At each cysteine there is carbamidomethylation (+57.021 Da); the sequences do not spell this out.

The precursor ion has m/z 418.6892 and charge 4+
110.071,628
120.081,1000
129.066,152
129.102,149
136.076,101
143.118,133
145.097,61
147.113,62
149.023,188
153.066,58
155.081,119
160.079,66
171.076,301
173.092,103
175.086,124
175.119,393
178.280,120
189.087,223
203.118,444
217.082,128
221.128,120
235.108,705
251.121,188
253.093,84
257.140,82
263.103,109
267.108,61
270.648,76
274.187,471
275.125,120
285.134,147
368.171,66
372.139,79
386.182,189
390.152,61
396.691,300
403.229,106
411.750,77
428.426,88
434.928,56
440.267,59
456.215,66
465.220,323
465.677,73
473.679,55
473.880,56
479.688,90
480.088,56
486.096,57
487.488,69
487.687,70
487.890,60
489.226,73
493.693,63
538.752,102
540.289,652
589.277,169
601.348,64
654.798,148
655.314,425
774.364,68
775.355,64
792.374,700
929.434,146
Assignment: TDFMTFHHDHEVR
Match confidence: 0.99
PTMs: none
Monoisotopic mass: 1670.7260 Da
Precursor error: +1.0 ppm
Bond coverage: 11 of 12
Protein match: SUN domain-containing protein 1 (Sun1, Q9D666)
Position in protein: 557-569
Taxon: Mus musculus
Residues whose order the peaks leave open: T1-D2
Peaks accounted for:
- 175.119: y(1)
- 274.187: y(2)
- 403.229: y(3)
- 540.289: y(4)
- 270.648: y(4)++
- 655.314: y(5)
- 792.374: y(6)
- 396.691: y(6)++
- 929.434: y(7)
- 465.220: y(7)++
- 538.752: y(8)++
- 589.277: y(9)++
- 654.798: y(10)++
- 217.082: b(2)
- 774.364: y(6)-H2O
- 775.355: y(6)-NH3
- 456.215: y(7)-H2O++
- 189.087: a(2)
- 235.108: internal DF-CO
- 253.093: internal HD
- 257.140: internal FH-CO
- 263.103: internal DF
- 267.108: internal HE
- 275.125: internal HH
- 285.134: internal FH
- 368.171: internal TFH-H2O
- 386.182: internal TFH
- 390.152: internal HHD
- 110.071: Imm-H
- 120.081: Imm-F

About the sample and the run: The sample analysed here came from Mus musculus. enzyme=trypsin. The instrument was LTQ Orbitrap, and the fragmentation method was HCD.